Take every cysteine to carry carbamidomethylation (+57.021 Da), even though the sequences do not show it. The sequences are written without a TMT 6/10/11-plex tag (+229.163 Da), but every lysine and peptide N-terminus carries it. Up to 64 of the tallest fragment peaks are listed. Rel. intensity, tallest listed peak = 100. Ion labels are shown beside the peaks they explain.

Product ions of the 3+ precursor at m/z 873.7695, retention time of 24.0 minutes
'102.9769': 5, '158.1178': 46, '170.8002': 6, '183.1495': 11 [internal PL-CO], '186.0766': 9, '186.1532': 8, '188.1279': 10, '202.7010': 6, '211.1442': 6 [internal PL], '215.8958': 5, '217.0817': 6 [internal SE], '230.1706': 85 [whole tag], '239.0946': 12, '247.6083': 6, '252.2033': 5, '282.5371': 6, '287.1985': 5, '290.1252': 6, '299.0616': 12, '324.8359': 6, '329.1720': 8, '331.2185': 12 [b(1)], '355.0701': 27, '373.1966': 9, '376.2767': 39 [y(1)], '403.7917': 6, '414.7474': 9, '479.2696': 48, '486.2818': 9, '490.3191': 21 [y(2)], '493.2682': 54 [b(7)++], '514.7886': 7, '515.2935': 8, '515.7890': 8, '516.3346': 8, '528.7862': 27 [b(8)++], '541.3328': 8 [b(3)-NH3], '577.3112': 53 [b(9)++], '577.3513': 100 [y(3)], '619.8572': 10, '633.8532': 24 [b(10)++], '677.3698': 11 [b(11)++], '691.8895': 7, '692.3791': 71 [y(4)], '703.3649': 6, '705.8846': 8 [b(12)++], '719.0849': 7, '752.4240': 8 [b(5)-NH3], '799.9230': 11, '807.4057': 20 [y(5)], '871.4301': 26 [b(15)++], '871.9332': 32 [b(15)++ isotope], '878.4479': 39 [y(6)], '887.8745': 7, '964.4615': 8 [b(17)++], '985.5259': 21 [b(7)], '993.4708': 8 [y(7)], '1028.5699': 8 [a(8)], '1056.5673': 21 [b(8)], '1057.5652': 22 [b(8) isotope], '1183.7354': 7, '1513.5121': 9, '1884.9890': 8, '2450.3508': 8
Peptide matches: {"TARPNSEAPLSGSEDADDSNK": "99%"}
Mods: only the fixed ones; Theoretical neutral mass: 2618.2826 Da; Mass error: +1.6 ppm; Cleavages seen: 14 of 20; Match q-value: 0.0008; Neutral mass: 2618.287 Da; Residues the ladder does not order: A2-E7, S13-E14

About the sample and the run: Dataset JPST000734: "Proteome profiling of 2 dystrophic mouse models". Organism(s): Mus musculus. Conditions of this sample: strain: C57BL/6 background; material: tibialis anterior muscle; health: mixed: healthy and Duchenne muscular dystrophy models; time: 80 weeks of age; multiplexed genotypes: wild type, mdx, mdx52 (3 mice each); fraction: IEF fraction 29. Proteins were subjected to digestion with trypsin. How were the spectra acquired? On Q Exactive, using HCD.